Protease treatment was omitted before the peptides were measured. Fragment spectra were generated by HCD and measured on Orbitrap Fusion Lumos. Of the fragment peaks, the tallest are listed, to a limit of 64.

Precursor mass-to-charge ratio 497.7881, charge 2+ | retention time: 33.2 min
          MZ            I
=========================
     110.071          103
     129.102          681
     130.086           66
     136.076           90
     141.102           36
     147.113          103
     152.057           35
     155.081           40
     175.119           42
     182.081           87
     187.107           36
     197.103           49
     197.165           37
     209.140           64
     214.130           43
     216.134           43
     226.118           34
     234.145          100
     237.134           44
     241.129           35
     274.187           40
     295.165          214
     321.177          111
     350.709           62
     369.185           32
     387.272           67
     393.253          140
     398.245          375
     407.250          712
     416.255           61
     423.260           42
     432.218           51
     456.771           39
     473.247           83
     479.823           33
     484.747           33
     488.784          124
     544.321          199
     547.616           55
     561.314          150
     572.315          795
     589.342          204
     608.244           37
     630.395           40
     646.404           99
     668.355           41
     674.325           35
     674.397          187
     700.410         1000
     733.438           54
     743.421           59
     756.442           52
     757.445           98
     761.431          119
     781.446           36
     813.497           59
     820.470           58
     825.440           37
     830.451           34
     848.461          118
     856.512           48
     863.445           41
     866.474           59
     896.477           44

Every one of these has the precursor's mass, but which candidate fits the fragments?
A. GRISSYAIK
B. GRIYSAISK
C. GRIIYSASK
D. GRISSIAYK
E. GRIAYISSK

It's E: GRIAYISSK.

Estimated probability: 99%
Peaks accounted for: {"129.102": "y1-H2O+", "130.086": "y1-NH3+", "136.076": "imm Y", "147.113": "y1+", "197.103": "b2-NH3+", "214.130": "b2+", "216.134": "y2-H2O+", "234.145": "y2+", "321.177": "y3+", "488.784": "parent-H2O++", "561.314": "b5+", "646.404": "a6+", "668.355": "y6+", "674.397": "b6+", "733.438": "a7+", "743.421": "b7-H2O+", "761.431": "b7+", "781.446": "y7+", "820.470": "a8+", "830.451": "b8-H2O+", "848.461": "b8+"}